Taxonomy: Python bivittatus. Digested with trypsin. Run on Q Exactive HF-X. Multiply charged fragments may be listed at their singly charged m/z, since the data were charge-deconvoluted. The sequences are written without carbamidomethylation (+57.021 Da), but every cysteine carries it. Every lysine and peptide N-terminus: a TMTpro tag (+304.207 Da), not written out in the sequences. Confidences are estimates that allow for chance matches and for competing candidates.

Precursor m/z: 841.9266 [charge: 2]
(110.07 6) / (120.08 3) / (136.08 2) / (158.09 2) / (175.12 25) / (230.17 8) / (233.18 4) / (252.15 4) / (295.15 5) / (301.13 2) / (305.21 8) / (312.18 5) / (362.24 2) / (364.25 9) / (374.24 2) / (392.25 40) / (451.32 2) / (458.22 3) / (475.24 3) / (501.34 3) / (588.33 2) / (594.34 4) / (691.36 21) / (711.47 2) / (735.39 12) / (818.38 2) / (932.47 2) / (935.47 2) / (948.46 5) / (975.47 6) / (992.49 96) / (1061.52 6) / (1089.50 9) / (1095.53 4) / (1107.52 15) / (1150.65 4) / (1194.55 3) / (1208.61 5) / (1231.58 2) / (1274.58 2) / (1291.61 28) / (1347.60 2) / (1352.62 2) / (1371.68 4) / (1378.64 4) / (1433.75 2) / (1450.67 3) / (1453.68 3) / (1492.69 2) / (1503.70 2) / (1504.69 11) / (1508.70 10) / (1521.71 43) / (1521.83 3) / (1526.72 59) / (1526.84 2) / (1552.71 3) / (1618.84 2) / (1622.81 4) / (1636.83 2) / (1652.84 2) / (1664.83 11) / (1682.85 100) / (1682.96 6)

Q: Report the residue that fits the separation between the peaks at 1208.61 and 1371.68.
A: With a residue mass of 163.06, tyrosine (Y) matches the gap of 163.07.

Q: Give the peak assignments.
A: y1 (175.12), y2 (312.18), y3 (475.24), y4 (588.33), y5 (735.39), y7 (935.47), y8 (992.49), y9 (1107.52), y10 (1194.55), y11 (1291.61), b1 (392.25), b4 (691.36), b7 (948.46), b8 (1095.53), b9 (1208.61), b10 (1371.68), y1-NH3 (158.09), y2-NH3 (295.15), y3-NH3 (458.22), y8-NH3 (975.47), y9-H2O (1089.50), y11-NH3 (1274.58), a1 (364.25), prec (1682.85), internal YH (301.13), imm(H) (110.07), imm(F) (120.08), imm(Y) (136.08), tag ion (305.21)

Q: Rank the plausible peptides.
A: {"SPSN(+0.98)GAEFLYHR": "99%"}

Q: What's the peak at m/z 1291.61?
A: The ion at m/z 1291.61 is y11, corresponding to the last 11 residues (PSNGAEFLYHR), charge 1+.

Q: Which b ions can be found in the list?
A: b1, b4, b7, b8, b9 and b10.

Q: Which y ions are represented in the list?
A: y1, y2, y3, y4, y5, y7, y8, y9, y10 and y11.

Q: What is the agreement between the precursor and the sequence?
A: The computed m/z is 841.9265; the error is therefore +0.1 ppm.